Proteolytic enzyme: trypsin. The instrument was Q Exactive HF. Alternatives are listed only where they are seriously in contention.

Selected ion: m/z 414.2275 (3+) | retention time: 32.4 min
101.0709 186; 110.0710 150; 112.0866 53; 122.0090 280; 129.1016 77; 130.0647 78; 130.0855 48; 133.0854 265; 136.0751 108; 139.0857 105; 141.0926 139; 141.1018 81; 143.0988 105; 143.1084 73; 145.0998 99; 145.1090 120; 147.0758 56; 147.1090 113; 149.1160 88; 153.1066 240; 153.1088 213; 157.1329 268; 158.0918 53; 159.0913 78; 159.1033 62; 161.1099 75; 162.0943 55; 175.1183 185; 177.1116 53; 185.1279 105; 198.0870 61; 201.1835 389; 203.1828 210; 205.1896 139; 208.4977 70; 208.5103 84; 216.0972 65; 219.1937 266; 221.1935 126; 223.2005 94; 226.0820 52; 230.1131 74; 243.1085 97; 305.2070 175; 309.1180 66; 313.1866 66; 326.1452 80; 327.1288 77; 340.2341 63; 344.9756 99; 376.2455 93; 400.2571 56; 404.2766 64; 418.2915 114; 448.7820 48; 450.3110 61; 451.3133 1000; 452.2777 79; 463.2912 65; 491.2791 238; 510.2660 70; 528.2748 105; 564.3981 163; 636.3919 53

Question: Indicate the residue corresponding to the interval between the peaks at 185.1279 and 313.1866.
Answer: For a gap of 128.0587, the match is glutamine (Q), with residue mass 128.0586.

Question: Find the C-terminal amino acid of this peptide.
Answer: Lysine (K)

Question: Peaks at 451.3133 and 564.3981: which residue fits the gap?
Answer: The interval measures 113.0848 and matches leucine or isoleucine (L/I), residue mass 113.0841.

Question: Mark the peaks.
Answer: 451.31 is y1, 564.40 is y2, 185.13 is b2, 313.19 is b3, 528.27 is b5, 510.27 is b5-18, 157.13 is a2, 101.07 is immonium Q

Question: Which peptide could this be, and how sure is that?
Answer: ALQNTC[+45.9877]LK[+304.2054]
Estimated confidence: confident, 98%
Not ruled out: none close

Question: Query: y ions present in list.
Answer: y1 and y2.

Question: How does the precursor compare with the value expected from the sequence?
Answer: The theoretical m/z is 414.2280, which gives an error of -1.2 ppm.